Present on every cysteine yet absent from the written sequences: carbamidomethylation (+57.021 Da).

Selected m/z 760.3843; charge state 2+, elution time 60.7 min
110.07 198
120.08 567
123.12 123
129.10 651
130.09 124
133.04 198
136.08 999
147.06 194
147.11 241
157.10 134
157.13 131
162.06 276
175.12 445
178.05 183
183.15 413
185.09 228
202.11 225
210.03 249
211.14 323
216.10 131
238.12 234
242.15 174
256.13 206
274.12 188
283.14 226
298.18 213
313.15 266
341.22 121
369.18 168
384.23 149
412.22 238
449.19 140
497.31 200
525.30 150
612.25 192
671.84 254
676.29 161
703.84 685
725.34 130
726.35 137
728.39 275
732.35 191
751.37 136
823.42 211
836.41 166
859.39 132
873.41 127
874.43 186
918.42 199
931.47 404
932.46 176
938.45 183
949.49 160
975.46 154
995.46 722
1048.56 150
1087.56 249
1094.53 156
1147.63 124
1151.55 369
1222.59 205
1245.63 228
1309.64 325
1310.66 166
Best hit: LPSAGVGDMVM[Oxidation]ATVR - 0.65; or LPSAGVGDM[Oxidation]VMATVR - 0.35
These differ only in where the modification sits.
Taxon: Ectocarpus siliculosus; Neutral mass: 1518.754 Da
Fragment annotation for the first candidate:
  175.12 y1
  823.42 y7
  412.22 y7(2+)
  938.45 y8
  995.46 y9
  1094.53 y10
  1151.55 y11
  1222.59 y12
  1309.64 y13
  703.84 y14(2+)
  211.14 b2
  298.18 b3
  525.30 b6
  931.47 y9-CH4SO
  1087.56 y11-CH4SO
  1245.63 y13-CH4SO
  671.84 y14-CH4SO(2+)
  183.15 a2
  497.31 a6
  728.39 precursor-CH4SO(2+)
  751.37 precursor-H2O(2+)
  216.10 internal SAG
  238.12 internal PSA-H2O
  256.13 internal PSA
  313.15 internal PSAG
Another precursor seems to contribute: AAMVVVLTETGTTAR, charge 2, m/z 760.41; its peaks: b3 274.12, y8 836.41, y9 949.49, y10 1048.56, y11 1147.63

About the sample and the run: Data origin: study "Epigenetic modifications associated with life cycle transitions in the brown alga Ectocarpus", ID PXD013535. Origin (species): Ectocarpus siliculosus. Experimental condition: strain: Ec32; material: histones from isolated nuclei; extract: acid-extracted histones, SDS-PAGE gel band, protease digest. Proteins were proteolysed with trypsin. Run on Q Exactive HF-X, fragmented with HCD.